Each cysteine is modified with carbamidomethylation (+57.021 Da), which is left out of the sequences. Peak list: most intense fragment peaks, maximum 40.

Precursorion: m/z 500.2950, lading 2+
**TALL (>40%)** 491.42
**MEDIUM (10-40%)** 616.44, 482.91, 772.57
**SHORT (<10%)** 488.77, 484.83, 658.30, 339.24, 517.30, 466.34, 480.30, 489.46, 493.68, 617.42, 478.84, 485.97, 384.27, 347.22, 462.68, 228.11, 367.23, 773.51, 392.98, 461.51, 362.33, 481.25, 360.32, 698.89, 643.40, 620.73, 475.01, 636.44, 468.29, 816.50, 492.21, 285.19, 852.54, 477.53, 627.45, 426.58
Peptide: LNGVVAVAEK, 0.99
Mods: none
Formula: C44H78N12O14
Mass error: -0.6 ppm
Share of listed intensity explained: 60%
Backbone bonds with an ion: 5 of 9
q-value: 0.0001
From protein: REH2-associated factor 1 (H2F1, Q585P3)
Location: 183-192
Protein's organism: Trypanosoma brucei
Precursor neutral mass: 998.575 Da
Assigned peaks: 491.42 is parent-H2O²⁺ | 616.44 is y6 | 772.57 is y8 | 517.30 is y5 | 466.34 is b5-NH3 | 617.42 is y6 13C | 384.27 is b4 | 347.22 is y3 | 228.11 is b2 | 367.23 is b4-NH3 | 773.51 is y8 13C | 636.44 is b7-NH3 | 285.19 is b3

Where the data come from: Organism: Trypanosoma brucei brucei TREU927. Conditions of this sample: strain: TREU927; material: affinity-purified mitoribosomal small subunit assembly intermediate. Protease for the digest: trypsin. The instrument was LTQ Orbitrap Elite. MS2 resolution: low (0.5 m/z tolerance).